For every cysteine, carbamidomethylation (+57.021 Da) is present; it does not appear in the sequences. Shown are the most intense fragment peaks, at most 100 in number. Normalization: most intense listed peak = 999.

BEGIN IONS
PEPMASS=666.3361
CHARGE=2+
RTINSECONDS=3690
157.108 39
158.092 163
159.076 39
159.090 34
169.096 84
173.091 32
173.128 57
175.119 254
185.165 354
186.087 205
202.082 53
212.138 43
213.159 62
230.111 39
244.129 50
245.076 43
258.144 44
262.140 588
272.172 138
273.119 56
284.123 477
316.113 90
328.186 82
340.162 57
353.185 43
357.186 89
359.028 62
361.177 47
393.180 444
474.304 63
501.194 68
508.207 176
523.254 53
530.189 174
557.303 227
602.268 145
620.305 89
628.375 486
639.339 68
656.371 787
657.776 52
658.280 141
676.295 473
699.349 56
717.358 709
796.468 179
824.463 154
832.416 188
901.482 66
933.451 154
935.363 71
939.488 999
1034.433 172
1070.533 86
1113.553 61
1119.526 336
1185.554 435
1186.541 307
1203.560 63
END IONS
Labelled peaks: y2 at 262.140, y3 at 393.180, y4 at 508.207, y6 at 676.295, b3 at 357.186, b5 at 557.303, b6 at 656.371, b8 at 824.463, b9 at 939.488, b10 at 1070.533, b11 at 1185.554, y2-H2O at 244.129, y6-H2O at 658.280, b3-NH3 at 340.162, b6-NH3 at 639.339, a6 at 628.375, a8 at 796.468, int. PA at 169.096, int. PAD at 284.123, int. PADMD at 530.189
Putative peptide: RAEISVPADMDK [very high, 99%]
Mods: none | Theoretical neutral mass: 1330.6551 Da | Matched intensity: 57% | Bond coverage: 7 of 11 | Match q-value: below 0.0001 | From protein: Leucine--tRNA ligase (leuS, Q5LMY0) | Organism: Ruegeria pomeroyi | Observed mass: 1330.658 Da

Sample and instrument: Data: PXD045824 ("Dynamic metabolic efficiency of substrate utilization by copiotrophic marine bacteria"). Organisms in this study: Alteromonas macleodii and Ruegeria pomeroyi DSS-3. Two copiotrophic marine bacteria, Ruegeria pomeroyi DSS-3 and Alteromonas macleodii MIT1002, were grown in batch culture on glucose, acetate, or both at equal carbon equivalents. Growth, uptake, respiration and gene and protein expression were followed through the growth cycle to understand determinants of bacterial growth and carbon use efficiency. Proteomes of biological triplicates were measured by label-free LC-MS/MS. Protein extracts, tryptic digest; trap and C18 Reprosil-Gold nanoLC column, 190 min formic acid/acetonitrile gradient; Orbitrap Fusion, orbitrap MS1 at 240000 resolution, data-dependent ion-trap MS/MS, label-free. Conditions of this sample: strain: DSS-3; material: cells; medium: acetate. Proteins were proteolysed with trypsin. Analysis was carried out on Orbitrap Fusion.